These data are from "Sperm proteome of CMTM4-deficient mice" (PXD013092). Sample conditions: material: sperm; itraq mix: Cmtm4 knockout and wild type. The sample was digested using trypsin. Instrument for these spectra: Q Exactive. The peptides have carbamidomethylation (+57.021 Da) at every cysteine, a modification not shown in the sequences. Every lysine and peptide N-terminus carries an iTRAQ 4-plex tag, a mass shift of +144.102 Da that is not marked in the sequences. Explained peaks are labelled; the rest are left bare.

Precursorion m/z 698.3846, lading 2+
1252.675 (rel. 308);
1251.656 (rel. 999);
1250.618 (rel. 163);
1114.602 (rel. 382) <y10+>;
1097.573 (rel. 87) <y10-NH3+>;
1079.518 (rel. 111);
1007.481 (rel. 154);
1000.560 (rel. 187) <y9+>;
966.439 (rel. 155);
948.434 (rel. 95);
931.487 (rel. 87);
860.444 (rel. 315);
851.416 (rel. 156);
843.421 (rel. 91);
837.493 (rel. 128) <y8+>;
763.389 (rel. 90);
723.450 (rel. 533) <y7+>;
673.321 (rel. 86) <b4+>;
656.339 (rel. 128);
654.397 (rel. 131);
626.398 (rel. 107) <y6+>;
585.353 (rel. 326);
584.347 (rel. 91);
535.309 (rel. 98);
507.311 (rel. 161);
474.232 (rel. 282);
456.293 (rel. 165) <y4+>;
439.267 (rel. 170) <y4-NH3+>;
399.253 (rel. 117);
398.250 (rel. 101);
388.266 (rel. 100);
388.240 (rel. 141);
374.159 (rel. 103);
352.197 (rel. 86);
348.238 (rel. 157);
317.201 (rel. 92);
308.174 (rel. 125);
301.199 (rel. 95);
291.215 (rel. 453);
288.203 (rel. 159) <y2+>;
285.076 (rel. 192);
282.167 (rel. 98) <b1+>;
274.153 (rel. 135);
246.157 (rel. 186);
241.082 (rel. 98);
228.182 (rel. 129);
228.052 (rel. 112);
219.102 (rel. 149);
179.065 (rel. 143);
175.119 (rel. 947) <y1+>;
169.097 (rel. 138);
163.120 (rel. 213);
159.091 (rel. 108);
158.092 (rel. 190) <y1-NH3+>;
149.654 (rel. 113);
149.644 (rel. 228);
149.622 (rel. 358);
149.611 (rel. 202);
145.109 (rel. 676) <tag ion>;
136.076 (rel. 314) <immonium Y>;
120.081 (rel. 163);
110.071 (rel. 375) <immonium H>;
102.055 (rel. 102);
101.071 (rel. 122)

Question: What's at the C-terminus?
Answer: Arginine, i.e. R.

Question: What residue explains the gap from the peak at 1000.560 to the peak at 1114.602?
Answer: Gap of 114.042 observed, consistent with residue mass 114.043 for asparagine (N).

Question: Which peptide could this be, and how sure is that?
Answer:
  HNYNPGLPALR, firm, 99%

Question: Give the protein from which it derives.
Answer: Cilia- and flagella-associated protein 107 (Cfap107, Q4KKZ1), residues 107 to 117.

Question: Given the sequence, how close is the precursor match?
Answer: From the calculated m/z, 698.3843, an error of +0.4 ppm follows.

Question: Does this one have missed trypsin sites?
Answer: Missed sites: 0.

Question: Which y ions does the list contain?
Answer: y1, y2, y4, y6, y7, y8, y9 and y10.